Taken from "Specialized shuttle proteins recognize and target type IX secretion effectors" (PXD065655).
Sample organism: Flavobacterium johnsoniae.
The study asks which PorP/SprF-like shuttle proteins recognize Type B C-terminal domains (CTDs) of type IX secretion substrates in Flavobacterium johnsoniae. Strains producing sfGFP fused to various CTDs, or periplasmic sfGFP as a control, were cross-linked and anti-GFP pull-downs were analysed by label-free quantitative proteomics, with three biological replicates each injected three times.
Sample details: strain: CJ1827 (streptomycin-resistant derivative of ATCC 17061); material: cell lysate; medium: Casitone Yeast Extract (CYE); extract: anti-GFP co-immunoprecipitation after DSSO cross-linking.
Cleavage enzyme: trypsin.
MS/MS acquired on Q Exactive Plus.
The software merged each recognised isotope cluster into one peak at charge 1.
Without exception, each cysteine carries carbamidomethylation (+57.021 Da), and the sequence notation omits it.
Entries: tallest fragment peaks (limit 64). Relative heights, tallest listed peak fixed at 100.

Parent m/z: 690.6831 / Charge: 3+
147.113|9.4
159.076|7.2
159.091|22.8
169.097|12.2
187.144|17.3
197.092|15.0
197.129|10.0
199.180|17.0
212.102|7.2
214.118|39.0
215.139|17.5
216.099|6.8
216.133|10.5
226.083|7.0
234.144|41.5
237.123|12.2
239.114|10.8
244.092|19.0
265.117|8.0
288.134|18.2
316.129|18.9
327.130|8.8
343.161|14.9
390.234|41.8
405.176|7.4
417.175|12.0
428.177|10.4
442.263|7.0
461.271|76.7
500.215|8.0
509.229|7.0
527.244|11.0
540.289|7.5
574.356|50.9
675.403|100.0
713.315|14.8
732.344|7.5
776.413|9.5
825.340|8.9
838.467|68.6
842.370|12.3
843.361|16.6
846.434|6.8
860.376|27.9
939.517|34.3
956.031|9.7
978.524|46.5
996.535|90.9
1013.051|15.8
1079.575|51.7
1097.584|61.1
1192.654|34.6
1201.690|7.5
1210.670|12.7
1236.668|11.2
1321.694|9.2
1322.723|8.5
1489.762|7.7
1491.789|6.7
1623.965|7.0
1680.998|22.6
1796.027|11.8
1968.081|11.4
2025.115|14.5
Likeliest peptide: VNETTWELTGTYTIAGVSK
Probability correct: 99%
Close rivals: none in contention
Mods: none
Molecular formula: C92H144N22O32
Precursor mass error: -2.0 ppm
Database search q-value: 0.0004
Protein match: YceI-like domain-containing protein (SAMN05444388_101123, A0A1M5FVS6)
Protein positions: 115-133
Residues the ladder does not order: V1-N2, T4-E7, G16-V17
Matched peaks:
  147.113 y1
  234.144 y2
  390.234 y4
  461.271 y5
  574.356 y6
  675.403 y7
  838.467 y8
  939.517 y9
  996.535 y10
  1097.584 y11
  1210.670 y12
  214.118 b2
  343.161 b3
  860.376 b7
  216.133 y2-H2O
  978.524 y10-H2O
  1079.575 y11-H2O
  540.289 y11-H2O^2+
  1192.654 y12-H2O
  1321.694 y13-H2O
  197.092 b2-NH3
  527.244 b5-H2O
  842.370 b7-H2O
  159.076 internal-TG
  187.144 internal-LT-CO
  197.129 internal-LT-H2O
  215.139 internal-LT
  216.099 internal-NE-CO
  226.083 internal-NE-H2O
  237.123 internal-TY-CO
  244.092 internal-NE
  265.117 internal-TY
  288.134 internal-TW
  316.129 internal-WE
  417.175 internal-TWE
  159.091 imm W